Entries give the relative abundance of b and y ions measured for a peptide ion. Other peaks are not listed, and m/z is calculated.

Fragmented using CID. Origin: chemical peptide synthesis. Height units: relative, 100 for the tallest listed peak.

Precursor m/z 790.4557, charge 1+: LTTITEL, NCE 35
* (261.1445 m/z, 2) <y2>
* (316.1867 m/z, 7) <b3>
* (362.1922 m/z, 12) <y3>
* (429.2708 m/z, 24) <b4>
* (475.2762 m/z, 10) <y4>
* (530.3184 m/z, 31) <b5>
* (576.3239 m/z, 24) <y5>
* (659.3610 m/z, 100) <b6>
* (677.3716 m/z, 5) <y6>

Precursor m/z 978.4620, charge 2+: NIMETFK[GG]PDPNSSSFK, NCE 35
* (294.1812 m/z, 2) <y2>
* (359.1747 m/z, 2) <b3>
* (381.2133 m/z, 1) <y3>
* (441.2036 m/z, 1) <y8^2>
* (468.2453 m/z, 4) <y4>
* (488.2173 m/z, 4) <b4>
* (489.7300 m/z, 2) <y9^2>
* (555.2773 m/z, 3) <y5>
* (589.2650 m/z, 9) <b5>
* (595.7792 m/z, 2) <b9^2>
* (610.7990 m/z, 2) <y10^2>
* (644.3055 m/z, 3) <b10^2>
* (669.3203 m/z, 1) <y6>
* (701.3270 m/z, 5) <b11^2>
* (734.8570 m/z, 2) <y12^2>
* (736.3334 m/z, 14) <b6>
* (744.8430 m/z, 3) <b12^2>
* (766.3730 m/z, 100) <y7>
* (788.3590 m/z, 10) <b13^2>
* (799.3783 m/z, 4) <y13^2>
* (831.8751 m/z, 4) <b14^2>
* (864.8985 m/z, 11) <y14^2>
* (881.4000 m/z, 4) <y8>
* (905.4092 m/z, 3) <b15^2>
* (921.4406 m/z, 21) <y15^2>
* (1075.5240 m/z, 2) <b8>
* (1190.5510 m/z, 14) <b9>
* (1220.5906 m/z, 22) <y10>
* (1287.6038 m/z, 3) <b10>
* (1367.6591 m/z, 13) <y11>
* (1401.6467 m/z, 1) <b11>
* (1468.7067 m/z, 10) <y12>
* (1575.7108 m/z, 2) <b13>
* (1597.7493 m/z, 2) <y13>
* (1662.7428 m/z, 2) <b14>
* (1728.7898 m/z, 2) <y14>
* (1809.8113 m/z, 2) <b15>

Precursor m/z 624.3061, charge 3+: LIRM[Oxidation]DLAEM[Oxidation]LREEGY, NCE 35
* (182.0812 m/z, 2) <y1>
* (239.1026 m/z, 9) <y2>
* (265.6596 m/z, 1) <b4^2>
* (368.1452 m/z, 2) <y3>
* (379.7151 m/z, 3) <b6^2>
* (383.2765 m/z, 2) <b3>
* (415.2336 m/z, 4) <b7^2>
* (457.2078 m/z, 5) <y7^2>
* (479.7549 m/z, 8) <b8^2>
* (497.1878 m/z, 3) <y4>
* (521.7291 m/z, 7) <y8^2>
* (530.3119 m/z, 2) <b4>
* (553.2726 m/z, 23) <b9^2>
* (557.2477 m/z, 5) <y9^2>
* (609.8147 m/z, 15) <b10^2>
* (613.7897 m/z, 2) <y10^2>
* (645.3389 m/z, 4) <b5>
* (653.2889 m/z, 15) <y5>
* (671.3032 m/z, 1) <y11^2>
* (687.8652 m/z, 12) <b11^2>
* (744.8209 m/z, 3) <y12^2>
* (752.3865 m/z, 20) <b12^2>
* (758.4229 m/z, 6) <b6>
* (766.3730 m/z, 10) <y6>
* (816.9078 m/z, 96) <b13^2>
* (822.8715 m/z, 4) <y13^2>
* (829.4600 m/z, 9) <b7>
* (845.4186 m/z, 100) <b14^2>
* (879.4135 m/z, 1) <y14^2>
* (913.4084 m/z, 6) <y7>
* (958.5026 m/z, 4) <b8>
* (1042.4509 m/z, 4) <y8>
* (1113.4882 m/z, 2) <y9>

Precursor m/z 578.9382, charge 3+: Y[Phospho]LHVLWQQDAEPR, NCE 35
* (175.1190 m/z, 1) <y1>
* (272.1717 m/z, 23) <y2>
* (294.1428 m/z, 1) <y5^2>
* (357.1210 m/z, 1) <b2>
* (358.1721 m/z, 15) <y6^2>
* (401.2143 m/z, 13) <y3>
* (422.2014 m/z, 15) <y7^2>
* (446.7095 m/z, 23) <b6^2>
* (472.2514 m/z, 31) <y4>
* (494.1799 m/z, 15) <b3>
* (510.7388 m/z, 100) <b7^2>
* (515.2410 m/z, 15) <y8^2>
* (571.7831 m/z, 3) <y9^2>
* (587.2784 m/z, 43) <y5>
* (593.2484 m/z, 3) <b4>
* (621.3173 m/z, 2) <y10^2>
* (632.2816 m/z, 33) <b9^2>
* (667.8001 m/z, 27) <b10^2>
* (706.3324 m/z, 29) <b5>
* (715.3369 m/z, 54) <y6>
* (732.3214 m/z, 21) <b11^2>
* (780.8478 m/z, 1) <b12^2>
* (843.3955 m/z, 4) <y7>
* (892.4117 m/z, 24) <b6>
* (1020.4703 m/z, 12) <b7>

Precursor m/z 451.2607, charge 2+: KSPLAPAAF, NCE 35
* (166.0863 m/z, 45) <y1>
* (216.1343 m/z, 3) <b2>
* (237.1234 m/z, 8) <y2>
* (333.2027 m/z, 2) <b7^2>
* (368.7213 m/z, 24) <b8^2>
* (405.2133 m/z, 67) <y4>
* (426.2711 m/z, 14) <b4>
* (476.2504 m/z, 15) <y5>
* (497.3082 m/z, 69) <b5>
* (665.3981 m/z, 16) <b7>
* (686.3872 m/z, 6) <y7>
* (736.4352 m/z, 100) <b8>

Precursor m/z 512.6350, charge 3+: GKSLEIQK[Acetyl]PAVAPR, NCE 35
* (186.1237 m/z, 3) <b2>
* (272.1717 m/z, 2) <y2>
* (305.6872 m/z, 52) <y6^2>
* (343.2088 m/z, 16) <y3>
* (378.7162 m/z, 1) <b7^2>
* (386.2398 m/z, 3) <b4>
* (390.7400 m/z, 14) <y7^2>
* (442.2773 m/z, 19) <y4>
* (454.7693 m/z, 29) <y8^2>
* (463.7689 m/z, 100) <b8^2>
* (547.8138 m/z, 12) <b10^2>
* (575.8326 m/z, 4) <y10^2>
* (597.3481 m/z, 18) <b11^2>
* (610.3671 m/z, 94) <y6>
* (628.3665 m/z, 9) <b6>
* (632.8666 m/z, 2) <b12^2>
* (675.8906 m/z, 4) <y12^2>
* (756.4250 m/z, 7) <b7>
* (780.4727 m/z, 5) <y7>
* (926.5306 m/z, 20) <b8>

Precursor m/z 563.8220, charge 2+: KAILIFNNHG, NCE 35
* (200.1394 m/z, 3) <b2>
* (213.0982 m/z, 4) <y2>
* (313.2234 m/z, 11) <b3>
* (327.1411 m/z, 3) <y3>
* (407.7140 m/z, 1) <y7^2>
* (426.3075 m/z, 28) <b4>
* (441.1841 m/z, 9) <y4>
* (464.2560 m/z, 1) <y8^2>
* (499.7745 m/z, 2) <y9^2>
* (526.3060 m/z, 14) <b9^2>
* (539.3915 m/z, 100) <b5>
* (588.2525 m/z, 50) <y5>
* (686.4600 m/z, 7) <b6>
* (701.3365 m/z, 45) <y6>
* (800.5029 m/z, 3) <b7>
* (814.4206 m/z, 36) <y7>
* (914.5458 m/z, 9) <b8>
* (927.5047 m/z, 27) <y8>
* (998.5418 m/z, 27) <y9>

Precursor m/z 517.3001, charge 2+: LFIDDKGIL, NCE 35
* (261.1598 m/z, 43) <b2>
* (374.2438 m/z, 6) <b3>
* (387.2238 m/z, 4) <y7^2>
* (430.3024 m/z, 1) <y4>
* (451.7527 m/z, 4) <b8^2>
* (460.7580 m/z, 4) <y8^2>
* (489.2708 m/z, 8) <b4>
* (545.3293 m/z, 6) <y5>
* (604.2977 m/z, 1) <b5>
* (660.3563 m/z, 28) <y6>
* (732.3926 m/z, 1) <b6>
* (773.4404 m/z, 100) <y7>
* (789.4141 m/z, 4) <b7>
* (902.4982 m/z, 27) <b8>
* (920.5088 m/z, 5) <y8>

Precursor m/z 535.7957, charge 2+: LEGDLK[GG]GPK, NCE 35
* (243.1339 m/z, 26) <b2>
* (244.1656 m/z, 5) <y2>
* (272.1661 m/z, 2) <y4^2>
* (300.1554 m/z, 3) <b3>
* (301.1870 m/z, 22) <y3>
* (328.7081 m/z, 1) <y5^2>
* (386.2216 m/z, 1) <y6^2>
* (415.1823 m/z, 23) <b4>
* (462.7429 m/z, 2) <b8^2>
* (479.2536 m/z, 32) <y8^2>
* (528.2664 m/z, 5) <b5>
* (543.3250 m/z, 9) <y4>
* (656.4090 m/z, 14) <y5>
* (770.4043 m/z, 14) <b6>
* (771.4359 m/z, 9) <y6>
* (827.4258 m/z, 4) <b7>
* (828.4574 m/z, 100) <y7>
* (924.4785 m/z, 3) <b8>
* (957.5000 m/z, 8) <y8>

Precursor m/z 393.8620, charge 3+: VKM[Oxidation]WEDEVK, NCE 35
* (147.1128 m/z, 38) <y1>
* (228.1707 m/z, 13) <b2>
* (246.1812 m/z, 49) <y2>
* (281.1463 m/z, 12) <b4^2>
* (310.1503 m/z, 4) <y5^2>
* (345.6676 m/z, 40) <b5^2>
* (375.2238 m/z, 16) <y3>
* (403.1900 m/z, 11) <y6^2>
* (467.7024 m/z, 32) <b7^2>
* (476.7077 m/z, 26) <y7^2>
* (490.2508 m/z, 81) <y4>
* (517.2366 m/z, 5) <b8^2>
* (540.7551 m/z, 100) <y8^2>
* (561.2853 m/z, 11) <b4>
* (619.2933 m/z, 12) <y5>
* (690.3279 m/z, 5) <b5>
* (805.3727 m/z, 4) <y6>
* (934.3975 m/z, 2) <b7>

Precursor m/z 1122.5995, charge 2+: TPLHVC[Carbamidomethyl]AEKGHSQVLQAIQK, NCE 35
* (388.2554 m/z, 6) <y3>
* (449.2507 m/z, 11) <b4>
* (459.2926 m/z, 16) <y4>
* (548.3191 m/z, 15) <b5>
* (587.3511 m/z, 8) <y5>
* (700.4352 m/z, 21) <y6>
* (708.3497 m/z, 12) <b6>
* (733.4097 m/z, 1) <y13^2>
* (768.9283 m/z, 1) <y14^2>
* (772.8856 m/z, 3) <b14^2>
* (779.3868 m/z, 13) <b7>
* (799.5036 m/z, 12) <y7>
* (829.4276 m/z, 17) <b15^2>
* (893.4568 m/z, 19) <b16^2>
* (898.4778 m/z, 7) <y16^2>
* (908.4294 m/z, 30) <b8>
* (927.5622 m/z, 8) <y8>
* (928.9754 m/z, 42) <b17^2>
* (967.0073 m/z, 100) <y17^2>
* (985.5175 m/z, 85) <b18^2>
* (1014.5942 m/z, 34) <y9>
* (1023.5493 m/z, 35) <y18^2>
* (1036.5244 m/z, 33) <b9>
* (1049.5468 m/z, 90) <b19^2>
* (1072.0757 m/z, 6) <y19^2>
* (1093.5459 m/z, 16) <b10>
* (1151.6531 m/z, 15) <y10>
* (1208.6746 m/z, 58) <y11>
* (1230.6049 m/z, 18) <b11>
* (1317.6368 m/z, 7) <b12>
* (1336.7695 m/z, 25) <y12>
* (1445.6954 m/z, 11) <b13>
* (1465.8121 m/z, 12) <y13>
* (1536.8492 m/z, 11) <y14>
* (1544.7638 m/z, 24) <b14>
* (1657.8479 m/z, 27) <b15>
* (1696.8799 m/z, 33) <y15>
* (1785.9065 m/z, 19) <b16>
* (1795.9484 m/z, 15) <y16>
* (1856.9436 m/z, 8) <b17>
* (1933.0072 m/z, 2) <y17>
* (1970.0276 m/z, 6) <b18>

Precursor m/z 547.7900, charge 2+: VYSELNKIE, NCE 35
* (261.1445 m/z, 11) <y2>
* (263.1390 m/z, 29) <b2>
* (350.1711 m/z, 7) <b3>
* (389.2395 m/z, 7) <y3>
* (416.7242 m/z, 8) <y7^2>
* (417.7214 m/z, 13) <b7^2>
* (474.2635 m/z, 47) <b8^2>
* (479.2137 m/z, 8) <b4>
* (498.2558 m/z, 9) <y8^2>
* (503.2824 m/z, 25) <y4>
* (592.2977 m/z, 12) <b5>
* (616.3665 m/z, 16) <y5>
* (706.3406 m/z, 6) <b6>
* (745.4091 m/z, 10) <y6>
* (832.4411 m/z, 92) <y7>
* (834.4356 m/z, 38) <b7>
* (947.5197 m/z, 100) <b8>
* (995.5044 m/z, 3) <y8>

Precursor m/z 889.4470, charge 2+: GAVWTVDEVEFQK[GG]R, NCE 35
* (414.2136 m/z, 100) <b4>
* (417.2568 m/z, 10) <y2>
* (515.2612 m/z, 5) <b5>
* (525.2723 m/z, 2) <y7^2>
* (545.3154 m/z, 15) <y3>
* (582.7858 m/z, 2) <y8^2>
* (614.3297 m/z, 9) <b6>
* (632.3200 m/z, 12) <y9^2>
* (682.8439 m/z, 25) <y10^2>
* (692.3839 m/z, 30) <y4>
* (729.3566 m/z, 4) <b7>
* (775.8835 m/z, 29) <y11^2>
* (802.3912 m/z, 2) <b13^2>
* (821.4265 m/z, 40) <y5>
* (825.4177 m/z, 13) <y12^2>
* (858.3992 m/z, 5) <b8>
* (860.9363 m/z, 15) <y13^2>
* (920.4948 m/z, 20) <y6>
* (957.4677 m/z, 6) <b9>
* (1049.5375 m/z, 14) <y7>
* (1086.5103 m/z, 4) <b10>
* (1164.5643 m/z, 42) <y8>
* (1233.5786 m/z, 4) <b11>
* (1263.6328 m/z, 19) <y9>
* (1361.6372 m/z, 1) <b12>
* (1364.6804 m/z, 17) <y10>
* (1550.7598 m/z, 2) <y11>
* (1603.7751 m/z, 3) <b13>